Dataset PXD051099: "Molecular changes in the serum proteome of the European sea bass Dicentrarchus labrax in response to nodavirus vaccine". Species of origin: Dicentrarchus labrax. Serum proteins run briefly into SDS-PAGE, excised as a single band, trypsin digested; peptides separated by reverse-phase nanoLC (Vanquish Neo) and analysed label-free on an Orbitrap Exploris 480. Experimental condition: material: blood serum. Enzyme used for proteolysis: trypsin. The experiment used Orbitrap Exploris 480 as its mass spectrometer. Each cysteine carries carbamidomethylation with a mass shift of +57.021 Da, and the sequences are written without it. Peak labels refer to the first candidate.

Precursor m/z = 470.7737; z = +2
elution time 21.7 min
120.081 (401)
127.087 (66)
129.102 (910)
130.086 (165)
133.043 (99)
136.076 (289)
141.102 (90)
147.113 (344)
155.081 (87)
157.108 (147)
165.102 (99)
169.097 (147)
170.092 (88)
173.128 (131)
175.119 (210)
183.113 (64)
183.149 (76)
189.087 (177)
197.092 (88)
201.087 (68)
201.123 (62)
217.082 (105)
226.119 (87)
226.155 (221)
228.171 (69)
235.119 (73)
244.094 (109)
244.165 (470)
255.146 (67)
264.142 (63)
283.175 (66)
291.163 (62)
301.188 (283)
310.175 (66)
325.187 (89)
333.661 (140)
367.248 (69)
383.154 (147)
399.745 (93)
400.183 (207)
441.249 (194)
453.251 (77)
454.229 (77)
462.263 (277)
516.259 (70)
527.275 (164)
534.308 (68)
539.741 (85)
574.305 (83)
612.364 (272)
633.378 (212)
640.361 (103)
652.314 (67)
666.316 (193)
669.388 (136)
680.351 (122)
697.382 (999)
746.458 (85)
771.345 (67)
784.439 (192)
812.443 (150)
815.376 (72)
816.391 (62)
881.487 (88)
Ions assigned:
y1 +K	147.113
y2 +P	244.165
y3 +G	301.188
y5 +CL	574.305
y7 +PI	784.439
b3 +RPI	367.248
b4 +C	527.275
b4(2+)	264.142
b5 +L	640.361
b6 +G	697.382
y1-H2O	129.102
y1-NH3	130.086
y2-H2O	226.155
y3-H2O	283.175
b6-NH3	680.351
a5	612.364
a6	669.388
p-NH3(2+)	462.263
imm(C(cam))	133.043
Best candidate: RPICLGPK
Confidence: 50%
Close rivals: RPICIGPK (prob. 50%)
Neutral mass: 939.533 Da